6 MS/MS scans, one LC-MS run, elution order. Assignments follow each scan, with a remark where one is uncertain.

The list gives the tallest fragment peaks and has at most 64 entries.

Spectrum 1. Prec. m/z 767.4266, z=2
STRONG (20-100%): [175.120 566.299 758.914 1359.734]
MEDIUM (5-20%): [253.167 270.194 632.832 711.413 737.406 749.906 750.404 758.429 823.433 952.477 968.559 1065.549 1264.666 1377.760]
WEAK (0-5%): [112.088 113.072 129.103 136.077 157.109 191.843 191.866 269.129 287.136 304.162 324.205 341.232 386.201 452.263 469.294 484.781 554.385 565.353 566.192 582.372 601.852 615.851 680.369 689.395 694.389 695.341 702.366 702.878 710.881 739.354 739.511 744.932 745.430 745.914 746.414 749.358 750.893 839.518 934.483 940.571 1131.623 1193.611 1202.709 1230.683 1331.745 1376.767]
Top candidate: LRAQIEKEYVER (confidence 99%)
Elemental formula: C67H112N20O21
Monoisotopic mass: 1532.8311 Da
Bond coverage: 11 of 11
Source protein: Pyruvate:ferredoxin oxidoreductase (poR, Q726T1)
Precursor neutral mass: 1532.839 Da
What each peak is: 758.914 [p-NH3++]; 175.120 [y1]; 1359.734 [b11]; 566.299 [y4]; 1264.666 [y10]; 968.559 [b8]; 711.413 [b6]; 823.433 [y6]; 253.167 [b2-NH3]; 758.429 [p-H2O++]; 270.194 [b2]; 952.477 [y7]; 632.832 [y10++]; 1065.549 [y8]; 1193.611 [y9]; 695.341 [y5]; 710.881 [y11++]; 1331.745 [a11]; 1131.623 [b9]; 839.518 [b7]; 452.263 [b4-NH3]; 582.372 [b5]; 702.366 [y11-NH3++]; 680.369 [b11++]; 469.294 [b4]; 157.109 [y1-H2O]; 1230.683 [b10]; 341.232 [b3]; 287.136 [y2-NH3]; 484.781 [b8++]; 615.851 [b10++]; 386.201 [y3-NH3]; 324.205 [b3-NH3]; 304.162 [y2]; 565.353 [b5-NH3]; 694.389 [b6-NH3]; 112.088 [Imm-R-NH3]; 136.077 [Imm-Y]

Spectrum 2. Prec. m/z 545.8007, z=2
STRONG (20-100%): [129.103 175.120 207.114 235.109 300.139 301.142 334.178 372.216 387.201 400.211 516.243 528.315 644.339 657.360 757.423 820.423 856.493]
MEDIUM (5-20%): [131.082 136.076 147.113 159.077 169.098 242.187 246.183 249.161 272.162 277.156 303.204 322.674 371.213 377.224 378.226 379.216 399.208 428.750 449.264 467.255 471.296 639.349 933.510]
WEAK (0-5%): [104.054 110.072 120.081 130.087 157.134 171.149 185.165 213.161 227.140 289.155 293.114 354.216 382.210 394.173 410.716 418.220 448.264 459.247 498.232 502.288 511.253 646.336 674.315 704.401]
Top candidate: SFVLKEPDR (confidence 99%)
Elemental formula: C49H79N13O15
Monoisotopic mass: 1089.5819 Da
Bond coverage: 7 of 8
Source protein: Conserved domain protein (DVU_2326, Q729M4)
Precursor neutral mass: 1089.587 Da
What each peak is: 757.423 [y6]; 644.339 [y5]; 235.109 [b2]; 207.114 [a2]; 334.178 [b3]; 516.243 [y4]; 856.493 [y7]; 175.120 [y1]; 387.201 [y3]; 428.750 [y7++]; 379.216 [y6++]; 322.674 [y5++]; 502.288 [y8++]; 120.081 [Imm-F]; 704.401 [b6]; 498.232 [y4-H2O]

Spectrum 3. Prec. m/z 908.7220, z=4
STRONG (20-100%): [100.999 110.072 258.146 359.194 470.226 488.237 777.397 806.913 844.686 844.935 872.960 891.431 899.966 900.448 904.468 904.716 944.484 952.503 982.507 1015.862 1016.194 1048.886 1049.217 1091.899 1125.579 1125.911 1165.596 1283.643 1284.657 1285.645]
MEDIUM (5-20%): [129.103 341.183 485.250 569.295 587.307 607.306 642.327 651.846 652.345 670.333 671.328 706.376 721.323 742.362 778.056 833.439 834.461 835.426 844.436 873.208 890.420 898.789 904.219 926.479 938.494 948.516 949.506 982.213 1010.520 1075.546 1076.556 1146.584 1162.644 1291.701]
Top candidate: SGLTEVTIHGGIHPDVDTHFQVETINKVNSATSK (confidence 90%)
Elemental formula: C157H251N45O54
Monoisotopic mass: 3630.8278 Da
Bond coverage: 15 of 33
Source protein: 5-amino-6-(D-ribitylamino)uracil--L-tyrosine 4-hydroxyphenyl transferase 2 (cofH2, Q6M160)
Precursor neutral mass: 3630.859 Da
What each peak is: 1016.194 [y28+++ M+1]; 1125.911 [y31+++ M+1]; 1049.217 [y29+++ M+1]; 1165.596 [y21++]; 1015.862 [y28+++]; 904.716 [p-NH3++++ M+1]; 944.484 [y26+++]; 904.468 [p-NH3++++]; 844.686 [y31++++ M+1]; 844.935 [y31++++ M+2]; 1284.657 [b13-H2O]; 1125.579 [y31+++]; 359.194 [b4]; 1048.886 [y29+++]; 110.072 [Imm-H]; 1091.899 [y30+++]; 470.226 [b5-H2O]; 488.237 [b5]; 258.146 [b3]; 952.503 [y17++]; 777.397 [y21+++]; 948.516 [y9]; 652.345 [b13++ M+1]; 670.333 [b7-H2O]; 341.183 [b4-H2O]; 706.376 [y7]; 129.103 [y1-H2O]; 607.306 [y6]; 651.846 [b13++]; 898.789 [y25+++]; 1291.701 [y12]; 833.439 [y15++]; 844.436 [y31++++]; 587.307 [b6]; 834.461 [y8]; 1162.644 [y11]; 904.219 [p-H2O++++]; 938.494 [b9]; 569.295 [b6-H2O]

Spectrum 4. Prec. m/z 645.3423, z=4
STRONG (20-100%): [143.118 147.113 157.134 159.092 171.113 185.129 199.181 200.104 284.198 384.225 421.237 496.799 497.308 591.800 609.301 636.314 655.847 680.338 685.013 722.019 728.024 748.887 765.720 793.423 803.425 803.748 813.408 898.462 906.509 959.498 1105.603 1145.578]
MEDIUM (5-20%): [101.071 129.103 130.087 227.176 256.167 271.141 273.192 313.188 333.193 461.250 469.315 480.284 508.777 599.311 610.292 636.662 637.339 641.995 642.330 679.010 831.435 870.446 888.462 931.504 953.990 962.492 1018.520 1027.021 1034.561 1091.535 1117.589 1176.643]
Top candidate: AVLLEEQGIEWKPEDTARPSGPR (confidence 99%)
Elemental formula: C113H180N32O37
Monoisotopic mass: 2577.3187 Da
Bond coverage: 11 of 22
Source protein: Polyribonucleotide nucleotidyltransferase (pnp, Q72ER6)
Precursor neutral mass: 2577.340 Da
What each peak is: 728.024 [y19+++]; 143.118 [a2]; 765.720 [y20+++]; 898.462 [y16++]; 171.113 [b2]; 813.408 [y14++]; 591.800 [y11++]; 748.887 [y13++]; 1145.578 [b21-NH3++]; 655.847 [y12++]; 159.092 [Imm-W]; 284.198 [b3]; 685.013 [y18+++]; 200.104 [y4-NH3++]; 421.237 [y8++]; 642.330 [y17+++ M+1]; 1091.535 [y19++]; 599.311 [y16+++]; 1027.021 [y18++]; 962.492 [y17++]; 641.995 [y17+++]; 101.071 [Imm-Q]
Probable co-eluting peptide: IAAQLLAGNGFSK, 2+, precursor 645.37. Ions: 147.113 [y1]; 185.129 [b2]; 256.167 [b3]; 384.225 [b4]; 497.308 [b5]; 609.301 [y6]; 680.338 [y7]; 793.423 [y8]; 906.509 [y9]; 1034.561 [y10]; 1105.603 [y11]; 1176.643 [y12]

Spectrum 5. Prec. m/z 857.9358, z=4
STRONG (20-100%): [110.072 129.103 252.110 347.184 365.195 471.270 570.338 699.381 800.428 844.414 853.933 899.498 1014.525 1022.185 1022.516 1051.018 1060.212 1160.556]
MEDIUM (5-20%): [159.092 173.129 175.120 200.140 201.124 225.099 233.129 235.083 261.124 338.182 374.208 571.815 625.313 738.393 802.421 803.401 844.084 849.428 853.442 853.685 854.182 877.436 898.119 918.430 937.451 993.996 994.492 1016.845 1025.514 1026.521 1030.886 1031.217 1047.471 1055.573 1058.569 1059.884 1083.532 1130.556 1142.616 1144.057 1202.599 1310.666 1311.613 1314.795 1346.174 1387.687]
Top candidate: HNLPYIATDSTFGNRDAINWKDVTEVPAQR (confidence 99%)
Elemental formula: C151H230N44O48
Monoisotopic mass: 3427.6909 Da
Bond coverage: 19 of 29
Source protein: Coenzyme F420 hydrogenase subunit alpha (fruA, Q6LXG9)
Precursor neutral mass: 3427.714 Da
What each peak is: 1022.516 [y27+++ M+1]; 252.110 [b2]; 110.072 [Imm-H]; 1014.525 [y9]; 365.195 [b3]; 800.428 [y7]; 1022.185 [y27+++]; 347.184 [b3-H2O]; 471.270 [y4]; 1060.212 [y28+++ M+1]; 853.933 [p-NH3++++ M+1]; 844.414 [b15++]; 899.498 [y8]; 1051.018 [b19++]; 570.338 [y5]; 699.381 [y6]; 994.492 [b18++ M+1]; 854.182 [p-NH3++++ M+2]; 159.092 [Imm-W]; 1144.057 [b20++]; 853.685 [p-NH3++++]; 844.084 [b22+++]; 261.124 [internal PY]; 1059.884 [y28+++]; 1346.174 [y24++]; 374.208 [y3]; 993.996 [b18++]; 571.815 [y10++]; 173.129 [internal VT-CO]; 1142.616 [y10]; 1202.599 [y21++]; 738.393 [b6]; 1310.666 [y23++]; 175.120 [y1]; 625.313 [b5]; 1026.521 [y18-NH3++]; 201.124 [internal VT]; 233.129 [internal PY-CO]; 235.083 [b2-NH3]; 937.451 [b17++]; 1025.514 [b9]; 853.442 [p-H2O++++]

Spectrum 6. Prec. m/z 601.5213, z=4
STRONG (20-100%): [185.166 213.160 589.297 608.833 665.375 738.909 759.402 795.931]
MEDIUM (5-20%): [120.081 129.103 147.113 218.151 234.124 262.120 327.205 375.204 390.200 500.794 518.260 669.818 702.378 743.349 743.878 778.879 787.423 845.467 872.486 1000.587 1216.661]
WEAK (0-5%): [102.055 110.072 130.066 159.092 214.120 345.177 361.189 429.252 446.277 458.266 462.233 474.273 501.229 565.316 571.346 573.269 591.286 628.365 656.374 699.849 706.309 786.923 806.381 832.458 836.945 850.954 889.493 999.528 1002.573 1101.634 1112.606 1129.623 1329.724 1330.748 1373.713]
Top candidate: WNSGSWEAFSDGMHSIAQQHK (confidence 60%)
Precursor neutral mass: 2402.056 Da
What each peak is: 129.103 [y1-H2O]; 120.081 [Imm-F]; 778.879 [y14++]; 669.818 [y12++]; 147.113 [y1]; 743.349 [y13++]; 159.092 [Imm-W]; 102.055 [Imm-E]; 110.072 [Imm-H]
Probable co-eluting peptide: LVNFLSEKLGIAQGDAK, 3+, precursor 601.67. Ions: 213.160 [b2]; 218.151 [y2]; 327.205 [b3]; 390.200 [y4]; 474.273 [b4]; 518.260 [y5]; 589.297 [y6]; 702.378 [y7]; 759.402 [y8]; 872.486 [y9]; 1101.634 [b10]; 1129.623 [y11]; 1216.661 [y12]

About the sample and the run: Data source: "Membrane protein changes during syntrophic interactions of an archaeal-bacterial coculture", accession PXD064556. The study covers Nitratidesulfovibrio vulgaris str. Hildenborough and Methanococcus maripaludis S2. The study examines how membrane proteins change when the methanogenic archaeon Methanococcus maripaludis grows in syntrophic coculture with the bacterium Desulfovibrio vulgaris. Monocultures of each partner and cocultures were grown anaerobically in CCMA medium to stationary phase, in 5 biological replicates each, and analysed by label-free proteomics. Recorded for this sample: material: whole cells; medium: CCMA medium, anaerobic, 37 °C; time: stationary phase. Digestion of the proteins employed trypsin. Recorded with HCD fragmentation (instrument: Orbitrap Exploris 480).